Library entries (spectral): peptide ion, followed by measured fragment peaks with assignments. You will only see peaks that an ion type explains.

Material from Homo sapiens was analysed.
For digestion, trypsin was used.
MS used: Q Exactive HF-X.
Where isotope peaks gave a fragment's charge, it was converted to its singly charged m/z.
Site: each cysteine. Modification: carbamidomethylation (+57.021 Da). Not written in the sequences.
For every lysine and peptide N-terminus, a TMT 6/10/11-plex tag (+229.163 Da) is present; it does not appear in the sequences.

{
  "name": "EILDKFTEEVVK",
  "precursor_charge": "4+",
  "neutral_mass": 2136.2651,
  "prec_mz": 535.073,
  "peaks": [[102.0545, 1672, "imm E"], [120.0808, 2786, "imm F"], [201.1234, 324, "int LD-CO"], [203.1028, 217, "int TE-CO"], [213.0872, 240, "int TE-H2O"], [229.1185, 319, "int LD"], [230.1702, 3762, "cleaved tag"], [231.0977, 610, "int TE"], [238.1757, 293, "y2++"], [241.0821, 472, "int EE-H2O"], [259.0926, 506, "int EE"], [331.2176, 341, "a1"], [359.2126, 1493, "b1"], [360.1399, 170, "int TEE"], [376.2758, 9048, "y1"], [444.3024, 274, "a2"], [472.2967, 3118, "b2"], [475.3445, 10000, "y2"], [574.4133, 2134, "y3"], [585.3810, 936, "b3"], [685.4453, 352, "y4-H2O"], [700.4091, 2339, "b4"], [703.4572, 828, "y4"], [831.9719, 214, "b10++"], [832.5023, 337, "y5"], [1029.6746, 533, "a5"], [1057.6671, 8198, "b5"], [1176.7406, 3433, "a6"], [1204.7356, 4302, "b6"], [1277.7885, 852, "a7"], [1287.7733, 2832, "b7-H2O"], [1305.7838, 2891, "b7"], [1406.8315, 2305, "a8"], [1416.8162, 819, "b8-H2O"], [1434.8265, 6836, "b8"], [1535.8746, 2886, "y9-NH3"], [1545.8599, 320, "b9-H2O"], [1563.8690, 6582, "b9"]]
}
Conf.: secure, 99%

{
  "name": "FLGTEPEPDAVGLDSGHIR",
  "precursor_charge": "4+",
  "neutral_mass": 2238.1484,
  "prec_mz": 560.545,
  "peaks": [[102.0548, 3545, "imm E"], [110.0711, 1415, "imm H"], [120.0807, 9175, "imm F"], [175.1189, 2734, "y1"], [230.1699, 4163, "cleaved tag"], [284.1245, 7803, "int PDA"], [288.2028, 840, "y2"], [349.2432, 1221, "a1"], [377.2383, 5034, "b1"], [383.1924, 909, "int PDAV"], [482.2821, 1115, "y4"], [490.3224, 2981, "b2"], [547.3440, 4246, "b3"], [569.3152, 6597, "y5"], [620.3966, 1593, "a4"], [630.3795, 5146, "b4-H2O"], [648.3917, 3977, "b4"], [684.3421, 4563, "y6"], [749.4400, 2109, "a5"], [759.4245, 2115, "b5-H2O"], [777.4345, 5112, "b5"], [797.4257, 1414, "y7"], [854.4474, 10000, "y8"], [953.5161, 2559, "y9"], [1024.5522, 1948, "y10"], [1139.5812, 1311, "y11"], [1236.6322, 2450, "y12"]]
}
Conf.: secure, 99%